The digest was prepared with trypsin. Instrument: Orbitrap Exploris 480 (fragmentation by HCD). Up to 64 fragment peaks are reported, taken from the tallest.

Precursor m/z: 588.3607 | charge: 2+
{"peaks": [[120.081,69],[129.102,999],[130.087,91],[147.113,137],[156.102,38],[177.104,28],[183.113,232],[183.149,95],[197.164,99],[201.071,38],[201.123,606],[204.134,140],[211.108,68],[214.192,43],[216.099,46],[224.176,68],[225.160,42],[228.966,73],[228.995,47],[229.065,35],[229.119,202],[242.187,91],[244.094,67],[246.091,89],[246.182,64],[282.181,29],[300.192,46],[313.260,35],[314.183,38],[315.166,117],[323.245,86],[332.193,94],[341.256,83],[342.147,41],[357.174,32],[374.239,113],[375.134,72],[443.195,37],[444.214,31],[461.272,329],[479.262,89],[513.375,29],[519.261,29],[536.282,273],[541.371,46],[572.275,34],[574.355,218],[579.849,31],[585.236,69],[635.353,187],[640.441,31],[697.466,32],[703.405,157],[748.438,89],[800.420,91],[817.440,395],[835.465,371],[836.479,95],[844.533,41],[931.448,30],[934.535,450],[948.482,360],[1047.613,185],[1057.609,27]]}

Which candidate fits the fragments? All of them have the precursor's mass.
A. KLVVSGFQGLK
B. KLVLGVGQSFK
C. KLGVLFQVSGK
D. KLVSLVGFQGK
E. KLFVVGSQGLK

Answer: D
Ion types: b and y; matched: 6 for A, 6 for B, 5 for C, 16 for D and 4 for E.

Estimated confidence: high, 99%
Interpreted peaks: 129.10 -> y1-H2O | 934.54 -> y9 | 835.47 -> y8 | 536.28 -> y5 | 635.35 -> y6 | 1047.61 -> y10 | 204.13 -> y2 | 147.11 -> y1 | 315.17 -> y3-NH3 | 332.19 -> y3 | 130.09 -> y1-NH3 | 242.19 -> b2 | 748.44 -> y7 | 479.26 -> y4 | 323.25 -> b3-H2O | 341.26 -> b3 | 120.08 -> immonium F | 224.18 -> b2-H2O | 300.19 -> internal LVS | 541.37 -> b5 | 214.19 -> a2 | 225.16 -> b2-NH3 | 844.53 -> b8 | 314.18 -> y3-H2O | 313.26 -> a3 | 697.47 -> b7 | 579.85 -> parent-NH3++ | 640.44 -> b6 | 513.38 -> a5 | 282.18 -> internal LVS-H2O | 519.26 -> y5-NH3
Probable co-eluting peptide: EVMNEISGAVK, 2+, precursor 588.80. Ions: 229.12 -> b2 | 246.18 -> y2 | 374.24 -> y4 | 461.27 -> y5 | 574.36 -> y6 | 817.44 -> y8 | 948.48 -> y9